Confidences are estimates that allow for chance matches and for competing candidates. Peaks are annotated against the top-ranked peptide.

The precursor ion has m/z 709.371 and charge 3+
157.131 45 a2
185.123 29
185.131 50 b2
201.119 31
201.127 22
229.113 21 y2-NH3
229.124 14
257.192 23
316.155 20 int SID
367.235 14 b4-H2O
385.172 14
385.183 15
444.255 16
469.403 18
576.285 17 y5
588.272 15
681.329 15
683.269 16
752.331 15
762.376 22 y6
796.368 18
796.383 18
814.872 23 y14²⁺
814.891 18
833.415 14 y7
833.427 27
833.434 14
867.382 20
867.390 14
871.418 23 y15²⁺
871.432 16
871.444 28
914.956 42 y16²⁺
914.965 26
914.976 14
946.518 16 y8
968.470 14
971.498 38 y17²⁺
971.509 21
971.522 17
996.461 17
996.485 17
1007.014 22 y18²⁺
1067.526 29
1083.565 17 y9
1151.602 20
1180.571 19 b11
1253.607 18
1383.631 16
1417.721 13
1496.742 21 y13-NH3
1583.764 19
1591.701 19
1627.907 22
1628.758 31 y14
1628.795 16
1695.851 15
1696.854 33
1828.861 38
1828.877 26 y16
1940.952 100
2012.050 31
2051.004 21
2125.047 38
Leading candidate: IALSIDSVEDHLAWSKDIN
Probability: 0.99
Other candidates: -
Modifications: none; Chemical formula: C94H148N24O32; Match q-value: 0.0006; Observed mass: 2125.091 Da; Residues whose order the peaks leave open: D6-D10, S15-N19

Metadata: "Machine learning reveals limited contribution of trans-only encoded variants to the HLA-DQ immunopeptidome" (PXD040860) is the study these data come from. Material from Homo sapiens was analysed. Experimental condition: run type: fraction series; strain: IHW09060; material: HLA-homozygous B lymphoblastoid cells; medium: RPMI with 15% fetal bovine serum and sodium pyruvate; extract: HLA-DQ-bound peptides (SPVL3 antibody affinity eluate); fraction: RP-HPLC fraction 24. Protease digestion: not performed. Instrument = TripleTOF 5600.